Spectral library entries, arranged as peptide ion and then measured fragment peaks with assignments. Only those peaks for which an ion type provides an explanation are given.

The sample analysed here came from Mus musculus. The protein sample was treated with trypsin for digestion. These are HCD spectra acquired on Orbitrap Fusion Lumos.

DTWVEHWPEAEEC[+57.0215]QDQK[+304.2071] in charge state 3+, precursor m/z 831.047
101.071;6 (immonium Q)
102.055;8 (immonium E)
110.071;13 (immonium H)
159.092;59 (immonium W)
173.092;4 (int(EA-CO))
189.087;9 (a2)
201.087;8 (int(EA))
217.082;6 (b2)
227.103;6 (int(PE))
241.082;6 (int(EE-H2O))
244.093;7 (int(QD))
249.098;4 (int(EH-H2O))
259.093;4 (int(EE))
267.109;10 (int(EH))
272.070;14 (int(EC[+57.0215]-H2O))
289.097;12 (int(C[+57.0215]Q))
290.081;5 (int(EC[+57.0215]))
296.151;6 (int(HW-CO))
298.140;6 (int(PEA))
305.215;26 (cleaved tag)
324.146;10 (int(HW))
366.177;10 (int(VEH))
385.151;20 (b3-H2O)
402.731;7 (y4-H2O^2+)
403.162;16 (b3)
404.124;9 (int(C[+57.0215]QD))
427.181;6 (int(PEAE))
451.321;100 (y1)
453.188;10 (int(EHW))
502.231;10 (b4)
552.256;11 (int(WVEH))
556.226;4 (int(PEAEE))
562.353;39 (y2-NH3)
579.380;40 (y2)
613.262;4 (b5-H2O)
631.274;12 (b5)
676.396;4 (y3-H2O)
677.381;5 (y3-NH3)
694.407;54 (y3)
740.336;16 (a6)
750.319;11 (b6-H2O)
768.332;44 (b6)
805.439;16 (y4-NH3)
822.467;13 (y4)
926.418;23 (a7)
954.411;53 (b7)
982.493;9 (y5)
1051.467;4 (b8)
1180.502;13 (b9)
1251.540;10 (b10)
1380.584;7 (b11)
1509.626;5 (b12)
Match probability: 0.99

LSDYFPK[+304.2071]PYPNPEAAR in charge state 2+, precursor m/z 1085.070
120.081;3 (immonium F)
136.075;11 (immonium Y)
175.119;11 (y1)
183.112;4 (b2-H2O)
201.123;5 (b2)
212.102;7 (int(PN))
251.103;7 (int(DY-CO))
279.098;5 (int(DY))
298.139;18 (b3-H2O)
305.214;12 (cleaved tag)
316.150;33 (b3)
317.193;13 (y3)
366.129;9 (int(SDY))
526.263;7 (y5-NH3)
530.364;15 (int(PK[+304.2071]))
543.289;17 (y5)
640.305;10 (y6-NH3)
754.385;34 (y7)
772.432;61 (y11^2+)
790.478;8 (int(PK[+304.2071]PY))
845.963;15 (y12^2+)
927.495;12 (y13^2+)
997.468;8 (y9-NH3)
1014.501;100 (y9)
1155.638;12 (b7)
1543.860;50 (y11)
Match probability: 0.99

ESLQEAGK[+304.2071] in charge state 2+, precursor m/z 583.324
101.071;8 (immonium Q)
102.055;6 (a1)
199.071;17 (b2-H2O)
217.082;13 (b2)
240.098;5 (int(EAG-H2O))
258.109;14 (int(EAG))
305.214;15 (cleaved tag)
312.155;21 (b3-H2O)
329.146;6 (int(QEA))
329.182;12 (int(SLQ))
330.166;8 (b3)
409.738;16 (y5-H2O^2+)
440.214;4 (b4-H2O)
451.320;74 (y1)
458.225;4 (b4)
508.342;100 (y2)
579.379;79 (y3)
690.406;11 (y4-H2O)
708.421;54 (y4)
819.454;13 (y5-NH3)
836.477;9 (y5)
Match probability: 0.99

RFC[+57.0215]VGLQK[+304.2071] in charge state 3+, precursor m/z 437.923
101.071;12 (immonium Q)
112.087;3 (immonium R-NH3)
120.080;8 (immonium F)
232.608;20 (b3^2+)
276.182;4 (a2)
281.678;4 (y2-NH3^2+)
304.177;5 (b2)
305.215;23 (cleaved tag)
436.215;5 (a3)
447.183;5 (b3-NH3)
451.320;100 (y1)
464.207;32 (b3)
535.282;22 (a4)
561.366;4 (y2-H2O)
562.351;32 (y2-NH3)
563.277;7 (b4)
579.380;20 (y2)
592.303;21 (a5)
620.298;83 (b5)
705.387;33 (a6)
733.385;7 (b6)
Match probability: 0.99

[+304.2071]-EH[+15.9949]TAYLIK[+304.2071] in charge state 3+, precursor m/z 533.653
102.055;3 (immonium E)
110.071;7 (immonium H)
136.076;99 (immonium Y)
173.092;3 (int(TA))
249.159;5 (int(YL-CO))
277.154;2 (int(YL))
305.215;16 (cleaved tag)
335.678;7 (b3-H2O^2+)
344.683;19 (b3^2+)
371.197;8 (b4-H2O^2+)
380.202;16 (b4^2+)
434.258;5 (b1)
434.293;2 (y1-NH3)
451.320;95 (y1)
564.405;87 (y2)
587.312;7 (b2)
660.365;4 (a3)
670.350;5 (b3-H2O)
677.489;24 (y3)
688.360;25 (b3)
731.401;21 (a4)
741.381;3 (b4-H2O)
759.397;100 (b4)
840.551;2 (y4)
894.463;20 (a5)
922.460;57 (b5)
1007.554;3 (a6)
1035.542;7 (b6)
Match probability: 0.90